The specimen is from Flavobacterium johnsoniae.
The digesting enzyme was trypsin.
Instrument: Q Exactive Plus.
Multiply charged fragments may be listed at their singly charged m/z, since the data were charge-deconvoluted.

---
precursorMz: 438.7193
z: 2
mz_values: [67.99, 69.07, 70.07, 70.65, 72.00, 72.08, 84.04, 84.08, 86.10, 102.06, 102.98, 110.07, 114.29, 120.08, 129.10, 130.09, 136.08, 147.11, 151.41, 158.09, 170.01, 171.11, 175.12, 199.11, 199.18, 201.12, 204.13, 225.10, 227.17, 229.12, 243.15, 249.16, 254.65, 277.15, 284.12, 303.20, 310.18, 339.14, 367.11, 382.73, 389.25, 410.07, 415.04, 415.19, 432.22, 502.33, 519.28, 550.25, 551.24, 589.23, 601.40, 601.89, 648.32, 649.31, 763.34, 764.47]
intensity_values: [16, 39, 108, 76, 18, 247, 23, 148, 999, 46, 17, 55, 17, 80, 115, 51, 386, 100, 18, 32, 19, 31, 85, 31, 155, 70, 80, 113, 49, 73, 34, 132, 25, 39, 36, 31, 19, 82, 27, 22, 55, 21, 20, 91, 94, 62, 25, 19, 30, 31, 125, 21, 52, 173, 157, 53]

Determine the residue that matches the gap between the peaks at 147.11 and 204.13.
Observed 57.02, residue mass 57.02, matched to glycine (G).

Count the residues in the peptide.
The peptide has 8 residues.

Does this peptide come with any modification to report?
No modification to report.

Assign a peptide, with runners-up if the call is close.
IDESEVGK [near certain, 99%]

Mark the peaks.
72.08: Imm-V
84.04: Imm-E-H2O
84.08: Imm-K-NH3
86.10: Imm-L/I
102.06: Imm-E
129.10: y1-H2O+
130.09: y1-NH3+
147.11: y1+
201.12: a2+
204.13: y2+
229.12: b2+
303.20: y3+
519.28: y5+
648.32: y6+
763.34: y7+

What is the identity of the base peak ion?
Peak at m/z 86.10, assigned Imm-L/I: the immonium ion of leucine or isoleucine.